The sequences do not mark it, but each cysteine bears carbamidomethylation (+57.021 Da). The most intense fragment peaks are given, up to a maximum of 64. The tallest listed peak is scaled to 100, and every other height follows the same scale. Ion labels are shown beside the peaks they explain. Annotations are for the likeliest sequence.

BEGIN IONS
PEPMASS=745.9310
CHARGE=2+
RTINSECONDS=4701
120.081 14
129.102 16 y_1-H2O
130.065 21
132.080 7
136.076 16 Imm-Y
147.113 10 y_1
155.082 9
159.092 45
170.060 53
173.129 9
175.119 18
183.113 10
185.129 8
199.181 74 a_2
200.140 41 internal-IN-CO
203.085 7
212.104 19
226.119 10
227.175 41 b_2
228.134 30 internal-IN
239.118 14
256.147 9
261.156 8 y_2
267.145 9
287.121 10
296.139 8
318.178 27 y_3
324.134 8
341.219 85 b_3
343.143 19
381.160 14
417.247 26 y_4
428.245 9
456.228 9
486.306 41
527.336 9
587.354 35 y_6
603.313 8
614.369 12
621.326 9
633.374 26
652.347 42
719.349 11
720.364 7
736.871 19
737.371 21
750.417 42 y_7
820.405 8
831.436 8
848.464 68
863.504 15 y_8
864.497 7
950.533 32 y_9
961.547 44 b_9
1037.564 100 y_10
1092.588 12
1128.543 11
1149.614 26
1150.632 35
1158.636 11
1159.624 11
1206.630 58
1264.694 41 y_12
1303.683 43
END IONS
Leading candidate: IINISSIYGLVGNK [0.99]
Molecular formula: C68H115N17O20; Mass error: -2.0 ppm; Explained intensity: 45%; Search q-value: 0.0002; Source protein: 2-deoxy-D-gluconate 3-dehydrogenase (2-keto-3-deoxygluconate oxidoreductase) (PBR_0372, D8DY23)
Probably co-isolated: WPGGMLTNFPTIR, charge 2, m/z 745.38; its peaks: 175.119 y_1, 486.306 y_4, 633.374 y_5, 848.464 y_7, 1092.588 y_9, 1149.614 y_10, 1206.630 y_11, 1303.683 y_12

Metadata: Source species: Segatella baroniae B14. Sample details: strain: B14; material: cells; medium: M2-B. For digestion, trypsin was used. The peptide ions were fragmented by HCD; the mass spectrometer was Q Exactive HF.